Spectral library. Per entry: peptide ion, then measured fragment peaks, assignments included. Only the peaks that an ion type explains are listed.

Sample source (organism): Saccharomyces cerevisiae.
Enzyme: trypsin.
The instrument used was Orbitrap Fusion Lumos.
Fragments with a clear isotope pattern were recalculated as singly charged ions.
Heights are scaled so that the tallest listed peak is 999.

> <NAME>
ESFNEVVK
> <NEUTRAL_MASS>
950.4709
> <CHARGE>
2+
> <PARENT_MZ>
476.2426
MZ           Abund        Ion
======================================
189.0869     170          a2+
199.0712     229          b2-H2O+
244.0927     301          int NE
246.1812     676          y2+
262.1185     233          int FN
343.1610     300          int NEV
345.2495     289          y3+
346.1394     87           b3-H2O+
391.1613     188          int FNE
456.2815     162          y4-H2O+
460.1826     139          b4-H2O+
474.2921     382          y4+
490.2291     129          int FNEV
571.3085     328          y5-NH3+
588.3347     999          y5+
589.2243     565          b5-H2O+
718.3770     127          y6-NH3+
735.4021     563          y6+
822.4330     245          y7+
Confidence in the match: 99%

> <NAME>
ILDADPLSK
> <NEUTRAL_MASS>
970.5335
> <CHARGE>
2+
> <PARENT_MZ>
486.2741
MZ           Abund        Ion
======================================
183.1494     42           int PL-CO
199.1807     502          a2+
201.1236     19           int LS
211.1444     37           int PL
216.1345     29           y2-H2O+
227.1757     113          b2+
229.1185     25           int LD
234.1452     131          y2+
280.1660     16           int PLS-H2O
298.1768     65           int PLS
302.0988     33           int DAD
342.2025     33           b3+
347.2294     26           y3+
399.1518     79           int DADP
415.1830     24           int LDAD
426.2718     42           y4-H2O+
444.2823     762          y4+
559.3093     57           y5+
625.3195     23           b6+
630.3466     165          y6+
727.3602     33           y7-H2O+
745.3731     999          y7+
840.4456     15           y8-H2O+
858.4566     479          y8+
Confidence in the match: 99%